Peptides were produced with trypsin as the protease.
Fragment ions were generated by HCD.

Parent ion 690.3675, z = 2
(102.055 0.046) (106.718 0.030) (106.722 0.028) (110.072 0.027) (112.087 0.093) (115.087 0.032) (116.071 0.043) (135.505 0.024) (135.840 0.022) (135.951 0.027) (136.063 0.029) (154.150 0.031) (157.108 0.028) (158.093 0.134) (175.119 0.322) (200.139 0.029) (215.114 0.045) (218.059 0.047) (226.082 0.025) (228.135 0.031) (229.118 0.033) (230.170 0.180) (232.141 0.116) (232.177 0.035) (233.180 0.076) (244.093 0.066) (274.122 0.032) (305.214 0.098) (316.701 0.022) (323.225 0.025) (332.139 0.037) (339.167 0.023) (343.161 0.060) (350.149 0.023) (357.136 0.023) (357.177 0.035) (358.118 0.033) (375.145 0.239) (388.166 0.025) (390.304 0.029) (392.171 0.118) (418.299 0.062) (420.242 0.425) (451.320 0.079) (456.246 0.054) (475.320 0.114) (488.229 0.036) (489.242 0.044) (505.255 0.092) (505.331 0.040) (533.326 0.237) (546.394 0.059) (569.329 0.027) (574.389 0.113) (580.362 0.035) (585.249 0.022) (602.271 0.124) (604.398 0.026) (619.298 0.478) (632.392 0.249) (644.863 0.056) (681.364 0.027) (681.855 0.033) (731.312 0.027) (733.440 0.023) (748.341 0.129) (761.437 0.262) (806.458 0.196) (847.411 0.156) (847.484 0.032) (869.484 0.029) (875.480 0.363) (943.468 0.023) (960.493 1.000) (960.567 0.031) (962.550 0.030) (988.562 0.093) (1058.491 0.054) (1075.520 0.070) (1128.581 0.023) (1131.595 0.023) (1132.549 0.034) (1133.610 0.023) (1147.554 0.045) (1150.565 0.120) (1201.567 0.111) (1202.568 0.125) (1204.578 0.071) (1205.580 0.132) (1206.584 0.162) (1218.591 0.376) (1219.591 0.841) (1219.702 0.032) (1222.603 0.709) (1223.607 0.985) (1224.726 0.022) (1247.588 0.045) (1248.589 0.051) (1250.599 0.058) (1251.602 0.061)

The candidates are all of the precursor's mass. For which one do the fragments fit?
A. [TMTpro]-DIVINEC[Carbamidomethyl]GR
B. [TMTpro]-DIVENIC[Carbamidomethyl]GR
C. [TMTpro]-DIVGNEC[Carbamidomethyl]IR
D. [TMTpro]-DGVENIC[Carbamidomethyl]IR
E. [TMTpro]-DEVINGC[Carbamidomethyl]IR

Which one? B, [TMTpro]-DIVENIC[Carbamidomethyl]GR. Matched b and y ions per candidate: 10 for A, 14 for B, 7 for C, 3 for D and 7 for E.

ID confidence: almost certain
Assigned peaks:
- 102.055: imm. E
- 112.087: imm. R-NH3
- 157.108: y1-H2O
- 158.093: y1-NH3
- 175.119: y1
- 200.139: NI-CO internal
- 215.114: y2-NH3
- 218.059: C[Carbamidomethyl]G internal
- 226.082: EN-H2O internal
- 228.135: NI internal
- 229.118: VE internal
- 232.141: y2
- 244.093: EN internal
- 274.122: IC[Carbamidomethyl] internal
- 305.214: intact tag
- 339.167: ENI-H2O internal
- 343.161: VEN internal
- 357.177: ENI internal
- 375.145: y3-NH3
- 388.166: NIC[Carbamidomethyl] internal
- 392.171: y3
- 420.242: b1
- 456.246: IVEN internal
- 488.229: y4-NH3
- 505.255: y4
- 505.331: a2
- 533.326: b2
- 602.271: y5-NH3
- 604.398: a3
- 619.298: y5
- 632.392: b3
- 681.364: prec-H2O++
- 681.855: prec-NH3++
- 731.312: y6-NH3
- 733.440: a4
- 748.341: y6
- 761.437: b4
- 847.411: y7
- 847.484: a5
- 875.480: b5
- 943.468: y8-NH3
- 960.493: y8
- 960.567: a6
- 988.562: b6